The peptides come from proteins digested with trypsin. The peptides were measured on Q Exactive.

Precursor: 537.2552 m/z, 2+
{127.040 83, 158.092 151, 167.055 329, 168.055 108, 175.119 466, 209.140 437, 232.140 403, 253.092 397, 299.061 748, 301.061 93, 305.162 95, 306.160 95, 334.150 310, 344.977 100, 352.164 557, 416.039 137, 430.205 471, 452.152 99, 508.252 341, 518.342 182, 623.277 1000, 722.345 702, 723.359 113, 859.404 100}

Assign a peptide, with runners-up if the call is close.
VDHVDFEGR
Confidence in the match: 0.99

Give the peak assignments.
y1-NH3 (158.09), y1 (175.12), y2 (232.14), int. DH (253.09), b3-H2O (334.15), b3 (352.16), y7^2+ (430.21), y4 (508.25), y5 (623.28), y6 (722.35), y7 (859.40)